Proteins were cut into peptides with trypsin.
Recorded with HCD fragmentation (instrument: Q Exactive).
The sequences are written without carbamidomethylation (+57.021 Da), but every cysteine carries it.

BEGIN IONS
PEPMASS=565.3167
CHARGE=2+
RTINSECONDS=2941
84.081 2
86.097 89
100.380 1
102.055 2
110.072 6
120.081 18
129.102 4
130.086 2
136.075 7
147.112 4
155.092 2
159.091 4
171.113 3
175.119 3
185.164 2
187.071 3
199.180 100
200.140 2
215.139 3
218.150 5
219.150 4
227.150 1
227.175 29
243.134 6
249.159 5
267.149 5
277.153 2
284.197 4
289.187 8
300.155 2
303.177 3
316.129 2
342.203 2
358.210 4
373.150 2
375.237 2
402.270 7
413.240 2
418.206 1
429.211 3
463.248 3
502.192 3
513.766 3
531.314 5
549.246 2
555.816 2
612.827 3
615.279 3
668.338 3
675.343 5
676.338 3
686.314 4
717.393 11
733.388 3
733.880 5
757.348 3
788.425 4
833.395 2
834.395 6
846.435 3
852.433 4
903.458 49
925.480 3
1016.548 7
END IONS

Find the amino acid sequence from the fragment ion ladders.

With a charge of 2+, the precursor at m/z 565.3167 amounts to 1128.619 Da as a neutral molecule.

Reading the y ions from the C-terminus, with water plus a proton (19.018) as the start:
y1 147.112: +128.094 = K
y2 218.150: +71.038 = A
y3 289.187: +71.037 = A
y4 402.270: +113.083 = L/I
y5 531.314: +129.044 = E
y6 717.393: +186.079 = W
y7 846.435: +129.042 = E
y8 903.458: +57.023 = G
y9 1016.548: +113.090 = L/I
Going from the last y ion to the whole peptide (MH+): 113.08 = L/I

We read the b series from the N-terminus, starting from a proton (1.007):
b2 227.175: +226.168 = a mass that would fit L/I + L/I
b3 284.197: +57.022 = G
b4 413.240: +129.043 = E

The spectrum matches LLGEWELAAK, whose calculated mass is 1128.618 Da. The mass differences alone cannot distinguish L from I.

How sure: 99%
Annotated peaks: 147.112 is y1, 218.150 is y2, 289.187 is y3, 402.270 is y4, 531.314 is y5, 717.393 is y6, 846.435 is y7, 903.458 is y8, 1016.548 is y9, 227.175 is b2, 284.197 is b3, 413.240 is b4, 129.102 is y1-H2O, 130.086 is y1-NH3, 200.140 is y2-H2O, 199.180 is a2, 171.113 is int(LG), 187.071 is int(GE), 215.139 is int(EL-CO), 243.134 is int(EL), 300.155 is int(LGE), 316.129 is int(EW), 373.150 is int(GEW), 429.211 is int(WEL), 502.192 is int(GEWE), 84.081 is K-NH3 immonium, 86.097 is L/I immonium, 102.055 is E immonium, 159.091 is W immonium
Another precursor seems to contribute: FFGNLMDAGR, 2+, precursor 564.27. Ions: 175.119 is y1, 303.177 is y3, 418.206 is y4, 549.246 is y5, 833.395 is y8